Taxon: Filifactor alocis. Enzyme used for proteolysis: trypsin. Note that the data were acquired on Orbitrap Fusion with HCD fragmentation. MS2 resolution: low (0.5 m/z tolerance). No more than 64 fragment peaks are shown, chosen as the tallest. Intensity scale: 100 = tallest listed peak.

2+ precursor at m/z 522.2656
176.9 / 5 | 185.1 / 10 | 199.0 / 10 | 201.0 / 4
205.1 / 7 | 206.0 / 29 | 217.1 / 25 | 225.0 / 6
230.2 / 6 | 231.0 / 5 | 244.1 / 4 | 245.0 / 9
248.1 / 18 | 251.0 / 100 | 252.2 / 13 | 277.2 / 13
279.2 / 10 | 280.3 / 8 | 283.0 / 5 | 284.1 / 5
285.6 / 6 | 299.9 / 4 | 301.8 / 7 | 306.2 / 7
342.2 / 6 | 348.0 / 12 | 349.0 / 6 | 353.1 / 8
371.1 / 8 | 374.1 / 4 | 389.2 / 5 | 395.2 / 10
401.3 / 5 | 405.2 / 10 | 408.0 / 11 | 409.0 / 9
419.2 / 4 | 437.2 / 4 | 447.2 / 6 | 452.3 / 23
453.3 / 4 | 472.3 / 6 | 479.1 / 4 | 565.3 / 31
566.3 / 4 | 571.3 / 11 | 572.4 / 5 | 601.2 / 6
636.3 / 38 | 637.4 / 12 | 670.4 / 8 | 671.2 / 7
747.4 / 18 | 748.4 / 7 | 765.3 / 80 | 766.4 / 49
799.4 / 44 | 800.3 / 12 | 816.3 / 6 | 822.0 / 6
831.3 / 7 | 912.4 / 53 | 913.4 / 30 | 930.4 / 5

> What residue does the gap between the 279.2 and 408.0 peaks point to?
The two peaks differ by 128.8; this matches glutamate (E), residue mass 129.0.

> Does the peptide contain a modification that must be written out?
No, there is none to report.

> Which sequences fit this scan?
MFEALGFTK
Match confidence: 99%

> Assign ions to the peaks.
y2-H2O = 230.2; y2 = 248.1; a2 = 251.0; b2 = 279.2; y3 = 395.2; b3 = 408.0; y4 = 452.3; y4 M+1 = 453.3; b4 = 479.1; y5 = 565.3; y5 M+1 = 566.3; y6 = 636.3; y6 M+1 = 637.4; y7-H2O = 747.4; y7 = 765.3; y7 M+1 = 766.4; y8 = 912.4; y8 M+1 = 913.4